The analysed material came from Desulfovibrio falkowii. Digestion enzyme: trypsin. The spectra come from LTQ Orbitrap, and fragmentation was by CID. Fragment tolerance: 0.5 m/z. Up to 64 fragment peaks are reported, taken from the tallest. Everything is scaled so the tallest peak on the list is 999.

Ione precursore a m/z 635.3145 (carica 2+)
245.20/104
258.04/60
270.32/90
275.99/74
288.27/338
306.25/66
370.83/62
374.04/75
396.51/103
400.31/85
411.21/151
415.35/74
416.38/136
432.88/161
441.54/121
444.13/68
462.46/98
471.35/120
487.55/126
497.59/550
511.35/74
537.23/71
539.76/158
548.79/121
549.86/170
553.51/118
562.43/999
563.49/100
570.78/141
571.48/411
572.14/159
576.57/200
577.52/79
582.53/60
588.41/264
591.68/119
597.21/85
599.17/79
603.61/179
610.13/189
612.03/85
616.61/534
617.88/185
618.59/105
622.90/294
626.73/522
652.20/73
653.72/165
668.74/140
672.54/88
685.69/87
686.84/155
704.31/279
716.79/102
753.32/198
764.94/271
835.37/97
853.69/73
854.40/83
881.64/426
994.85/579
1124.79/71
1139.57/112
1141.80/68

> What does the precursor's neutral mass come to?
By the relation M = (m/z − 1.00728) × 2, M is 1268.614 Da.

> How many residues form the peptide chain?
Length: 10 residues.

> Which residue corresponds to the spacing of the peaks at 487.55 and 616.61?
Gap of 129.06 observed, consistent with residue mass 129.04 for glutamate (E).

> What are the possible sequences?
RNESEHQIEK
Estimated probability: 90%

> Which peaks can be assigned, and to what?
400.31: b(3)
487.55: b(4)
616.61: b(5)
881.64: b(7)
994.85: b(8)
562.43: b(9)²⁺
626.73: prec-H2O²⁺